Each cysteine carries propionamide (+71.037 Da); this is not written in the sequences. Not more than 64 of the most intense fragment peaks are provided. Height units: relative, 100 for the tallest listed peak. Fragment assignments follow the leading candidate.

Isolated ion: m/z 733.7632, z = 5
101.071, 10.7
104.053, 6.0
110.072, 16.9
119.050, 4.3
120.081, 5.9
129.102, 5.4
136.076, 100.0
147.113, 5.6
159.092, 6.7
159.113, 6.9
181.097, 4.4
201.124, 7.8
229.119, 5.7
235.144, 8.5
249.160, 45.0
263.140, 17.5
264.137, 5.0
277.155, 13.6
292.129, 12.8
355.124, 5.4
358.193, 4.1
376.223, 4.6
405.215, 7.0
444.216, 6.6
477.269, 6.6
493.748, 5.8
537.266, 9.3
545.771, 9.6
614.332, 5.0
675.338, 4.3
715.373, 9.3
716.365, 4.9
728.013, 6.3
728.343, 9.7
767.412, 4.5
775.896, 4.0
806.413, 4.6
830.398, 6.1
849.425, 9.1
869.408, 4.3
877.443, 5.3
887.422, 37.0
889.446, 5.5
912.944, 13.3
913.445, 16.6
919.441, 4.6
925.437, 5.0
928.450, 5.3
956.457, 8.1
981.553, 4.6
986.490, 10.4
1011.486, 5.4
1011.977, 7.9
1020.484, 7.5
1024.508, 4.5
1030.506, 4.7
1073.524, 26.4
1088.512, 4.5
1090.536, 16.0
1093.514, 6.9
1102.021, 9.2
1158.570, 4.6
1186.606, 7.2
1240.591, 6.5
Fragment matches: 147.113 (y1+ +K), 376.223 (y3+ +TQ), 477.269 (y4+ +T), 614.332 (y5+ +H), 715.373 (y6+ +T), 358.193 (y6++), 830.398 (y7+ +D), 887.422 (y8+ +G), 444.216 (y8++), 986.490 (y9+ +V), 493.748 (y9++), 1073.524 (y10+ +S), 537.266 (y10++), 1186.606 (y11+ +L), 675.338 (y12++ +Y), 925.437 (y16++), 1030.506 (y18++ +PL), 277.155 (b2+ +IY), 405.215 (b3+ +Q), 1158.570 (b19++), 129.102 (y1-H2O+), 869.408 (y8-H2O+), 1090.536 (y19-NH3++), 1088.512 (b9-NH3+), 249.160 (a2+), 201.124 (internal-LS), 264.137 (internal-YQ-CO), 292.129 (internal-YQ), 101.071 (imm(Q)), 110.072 (imm(H)), 136.076 (imm(Y)), 159.092 (imm(W))
Best hit: IYQYLTEHGLSYHPLWEQGYLSVGDTHTTQK 99%
PTMs: none
Formula: C168H242N42O51
Error: +4.4 ppm
Observed mass: 3663.780 Da

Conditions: Enzyme used for proteolysis: trypsin. The instrument in this experiment was Q Exactive.